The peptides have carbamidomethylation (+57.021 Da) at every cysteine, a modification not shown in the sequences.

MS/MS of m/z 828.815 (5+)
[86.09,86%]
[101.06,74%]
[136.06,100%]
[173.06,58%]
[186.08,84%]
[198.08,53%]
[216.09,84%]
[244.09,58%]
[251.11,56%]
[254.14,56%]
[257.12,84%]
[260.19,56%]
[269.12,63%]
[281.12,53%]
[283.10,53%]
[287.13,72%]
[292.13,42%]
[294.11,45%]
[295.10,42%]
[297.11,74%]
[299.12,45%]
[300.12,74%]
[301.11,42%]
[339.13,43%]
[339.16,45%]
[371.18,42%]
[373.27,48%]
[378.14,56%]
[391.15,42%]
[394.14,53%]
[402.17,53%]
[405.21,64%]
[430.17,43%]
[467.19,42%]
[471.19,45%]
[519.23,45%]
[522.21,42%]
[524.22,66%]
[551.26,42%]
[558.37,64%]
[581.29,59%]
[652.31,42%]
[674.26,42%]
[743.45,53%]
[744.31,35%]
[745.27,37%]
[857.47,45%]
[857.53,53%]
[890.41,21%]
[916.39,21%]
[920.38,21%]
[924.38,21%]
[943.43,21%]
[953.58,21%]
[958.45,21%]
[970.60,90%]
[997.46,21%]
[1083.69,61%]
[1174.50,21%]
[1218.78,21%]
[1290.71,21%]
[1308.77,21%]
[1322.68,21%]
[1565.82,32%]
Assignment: NGSSGASGATGSDGQTYSTQAIQYLQRQQNILNNAANLLK
Confidence: 50%
Not ruled out: NGASGTSDATGQNGQTYSQSAIQYLQGQQNILNNAANLLK via the M+1 peak, probability 10%; none of these, probability 40%
What each peak is (best match): {"y2": 260.19, "y3": 373.27, "y5": 558.37, "y7": 743.45, "y8": 857.47, "y9": 970.60, "y10": 1083.69, "y9-NH3": 953.58, "y12-NH3": 1308.77, "b12-H2O": 916.39}

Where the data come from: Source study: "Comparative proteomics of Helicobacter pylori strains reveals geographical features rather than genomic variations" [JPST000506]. Conditions of this sample: organism: Helicobacter pylori. Proteins were cut into peptides with trypsin.